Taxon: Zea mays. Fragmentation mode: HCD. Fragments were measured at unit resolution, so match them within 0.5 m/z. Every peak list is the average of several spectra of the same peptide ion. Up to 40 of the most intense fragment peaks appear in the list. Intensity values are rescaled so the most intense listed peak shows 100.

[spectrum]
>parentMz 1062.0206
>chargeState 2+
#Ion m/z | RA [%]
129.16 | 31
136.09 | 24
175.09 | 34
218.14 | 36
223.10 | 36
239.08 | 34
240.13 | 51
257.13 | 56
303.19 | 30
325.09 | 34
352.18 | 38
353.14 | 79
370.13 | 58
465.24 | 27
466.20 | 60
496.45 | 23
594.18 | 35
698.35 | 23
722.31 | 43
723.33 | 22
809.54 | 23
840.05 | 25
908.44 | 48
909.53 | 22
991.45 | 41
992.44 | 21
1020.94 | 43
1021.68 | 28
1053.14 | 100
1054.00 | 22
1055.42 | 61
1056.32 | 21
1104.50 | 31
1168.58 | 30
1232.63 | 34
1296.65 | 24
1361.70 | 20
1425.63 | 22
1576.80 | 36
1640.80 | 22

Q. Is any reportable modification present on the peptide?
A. Yes, specifically oxidation on M10.

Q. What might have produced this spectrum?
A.
1) QQLLSQEQIM(+15.99)WQQYQR	confident

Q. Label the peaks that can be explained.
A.
m/z 136.09: imm Y
m/z 175.09: y(1)
m/z 239.08: b(2)-H2O
m/z 240.13: b(2)-NH3
m/z 257.13: b(2)
m/z 303.19: y(2)
m/z 352.18: b(3)-H2O
m/z 353.14: b(3)-NH3
m/z 370.13: b(3)
m/z 465.24: b(4)-H2O
m/z 466.20: y(3)
m/z 594.18: y(4)
m/z 698.35: b(6)
m/z 722.31: y(5)
m/z 723.33: y(5) iso1
m/z 908.44: y(6)
m/z 909.53: y(6) iso1
m/z 1053.14: p-H2O²⁺
m/z 1055.42: y(7)
m/z 1056.32: y(7) iso1
m/z 1168.58: y(8)
m/z 1296.65: y(9)
m/z 1425.63: y(10)
m/z 1640.80: y(12)

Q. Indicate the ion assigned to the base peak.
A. m/z 1053.14, ion p-H2O²⁺, the whole peptide after loss of water.

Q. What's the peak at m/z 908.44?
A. The annotation at m/z 908.44 is y(6), which stands for the last 6 residues (WQQYQR), charge 1+.